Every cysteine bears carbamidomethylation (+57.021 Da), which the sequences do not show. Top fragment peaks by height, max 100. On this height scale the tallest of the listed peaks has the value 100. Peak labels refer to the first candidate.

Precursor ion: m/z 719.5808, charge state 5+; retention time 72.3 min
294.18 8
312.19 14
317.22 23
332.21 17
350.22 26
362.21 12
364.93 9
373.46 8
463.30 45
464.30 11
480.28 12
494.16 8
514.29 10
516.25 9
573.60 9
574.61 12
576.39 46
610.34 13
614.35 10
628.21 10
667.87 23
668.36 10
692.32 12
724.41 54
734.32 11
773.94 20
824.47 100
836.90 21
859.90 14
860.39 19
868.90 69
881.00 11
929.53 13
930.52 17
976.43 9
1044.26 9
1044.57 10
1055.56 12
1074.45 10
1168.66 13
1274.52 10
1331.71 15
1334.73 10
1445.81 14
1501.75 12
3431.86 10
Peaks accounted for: 317.22: y3 +IGK, 480.28: y4 +Y, 1334.73: y11, 667.87: y11^2, 724.41: y12^2 +I, 773.94: y13^2 +V, 881.00: y15^2 +IT, 929.53: y16^2 +P, 350.22: b3 +HVI, 463.30: b4 +I, 576.39: b5 +L, 362.21: b6^2 +M[Oxidation], 824.47: b7 +T, 868.90: b16^2, 332.21: b3-18, 859.90: b16-18^2, 860.39: b16-17^2, 294.18: int. PIT-18, 312.19: int. PIT
Possible identities:
  HVIILM[Oxidation]TDGLHNM[Oxidation]GGDPITVIDEIRDLLYIGK (fairly high)
Modified residues: oxidation on M6 and oxidation on M13
Formula: C159H261N41O49S2
Calculated monoisotopic mass: 3592.8633 Da
Share of listed intensity explained: 64%
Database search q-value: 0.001
Taxon: Homo sapiens
Measured neutral mass: 3592.868 Da

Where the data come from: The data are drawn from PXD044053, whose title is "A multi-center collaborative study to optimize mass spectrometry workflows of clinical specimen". The sample is from Homo sapiens. Digestion protease: trypsin. Ions fragmented via HCD.